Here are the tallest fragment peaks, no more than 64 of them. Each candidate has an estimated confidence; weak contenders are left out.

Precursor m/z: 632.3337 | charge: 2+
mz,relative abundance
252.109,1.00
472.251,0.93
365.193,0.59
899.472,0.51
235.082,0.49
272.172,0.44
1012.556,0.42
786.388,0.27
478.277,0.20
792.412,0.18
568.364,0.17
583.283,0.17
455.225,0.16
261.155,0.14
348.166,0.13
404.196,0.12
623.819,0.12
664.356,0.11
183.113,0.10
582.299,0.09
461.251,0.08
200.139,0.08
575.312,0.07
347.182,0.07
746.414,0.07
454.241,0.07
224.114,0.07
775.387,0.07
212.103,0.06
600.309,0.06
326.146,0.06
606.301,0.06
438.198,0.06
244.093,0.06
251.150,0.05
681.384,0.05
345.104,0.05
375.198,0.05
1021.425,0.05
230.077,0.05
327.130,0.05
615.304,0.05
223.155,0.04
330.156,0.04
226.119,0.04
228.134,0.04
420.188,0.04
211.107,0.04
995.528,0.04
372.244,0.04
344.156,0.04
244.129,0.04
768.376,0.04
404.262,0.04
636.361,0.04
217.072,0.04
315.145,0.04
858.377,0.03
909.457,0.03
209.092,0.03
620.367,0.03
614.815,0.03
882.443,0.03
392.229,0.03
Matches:
#1 NHILWQPNNK [firm]
Mods: none
Molecular formula: C57H86N18O15
Precursor mass error: +0.7 ppm
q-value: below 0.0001
Source protein: Ribosomal protein bL31m N-terminal domain-containing protein (CTHT_0068300, G0SH12)
Measured neutral mass: 1262.653 Da
Assignments: 212.103 is internal PN; 223.155 is internal HI-CO; 224.114 is a2; 226.119 is internal QP; 235.082 is b2-NH3; 244.129 is y2-NH3; 251.150 is internal HI; 252.109 is b2; 261.155 is y2; 315.145 is internal WQ; 326.146 is internal PNN; 347.182 is b3-H2O; 348.166 is b3-NH3; 365.193 is b3; 375.198 is y3; 454.241 is y4-H2O; 455.225 is y4-NH3; 461.251 is b4-NH3; 472.251 is y4; 478.277 is b4; 575.312 is y9 2+; 583.283 is y5-NH3; 600.309 is y5; 623.819 is p-NH3 2+; 636.361 is a5; 664.356 is b5; 775.387 is b6-NH3; 786.388 is y6; 792.412 is b6; 882.443 is y7-NH3; 899.472 is y7; 995.528 is y8-NH3; 1012.556 is y8

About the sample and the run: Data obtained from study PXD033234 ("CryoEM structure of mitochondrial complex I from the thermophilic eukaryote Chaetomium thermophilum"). Taxon: Thermochaetoides thermophila. Experimental condition: material: purified mitochondrial complex I. Cleavage enzyme: trypsin. Instrument: Orbitrap Fusion Lumos, HCD.